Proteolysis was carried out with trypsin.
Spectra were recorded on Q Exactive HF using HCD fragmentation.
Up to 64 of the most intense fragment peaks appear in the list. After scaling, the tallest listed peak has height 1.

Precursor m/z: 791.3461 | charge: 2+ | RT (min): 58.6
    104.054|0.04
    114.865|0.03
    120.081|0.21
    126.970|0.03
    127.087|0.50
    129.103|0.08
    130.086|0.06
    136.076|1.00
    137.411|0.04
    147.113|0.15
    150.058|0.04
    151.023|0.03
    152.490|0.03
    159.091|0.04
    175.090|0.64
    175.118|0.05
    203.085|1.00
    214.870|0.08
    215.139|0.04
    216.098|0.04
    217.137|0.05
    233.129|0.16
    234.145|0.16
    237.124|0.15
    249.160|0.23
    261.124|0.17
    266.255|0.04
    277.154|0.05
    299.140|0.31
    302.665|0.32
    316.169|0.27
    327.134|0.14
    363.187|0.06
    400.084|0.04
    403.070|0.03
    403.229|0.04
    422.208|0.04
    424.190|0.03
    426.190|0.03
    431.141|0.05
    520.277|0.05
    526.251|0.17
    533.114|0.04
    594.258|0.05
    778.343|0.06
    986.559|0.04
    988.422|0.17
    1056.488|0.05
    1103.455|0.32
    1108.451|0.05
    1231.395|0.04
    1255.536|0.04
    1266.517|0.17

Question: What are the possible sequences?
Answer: {"AMIYN[Deamidated]GEEFYESK": "very high"}

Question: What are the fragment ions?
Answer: 104.054 = immonium M, 120.081 = immonium F, 129.103 = y1-H2O+, 130.086 = y1-NH3+, 136.076 = immonium Y, 147.113 = y1+, 175.090 = a2+, 203.085 = b2+, 234.145 = y2+, 249.160 = internal IY-CO, 277.154 = internal IY, 316.169 = b3+, 363.187 = y3+, 431.141 = internal N[Deamidated]GEE, 526.251 = y4+, 594.258 = b5+, 988.422 = y8+, 1103.455 = y9+, 1266.517 = y10+

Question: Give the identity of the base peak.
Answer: For m/z 203.085, the assignment is b2+: the first 2 residues (AM), charge 1+.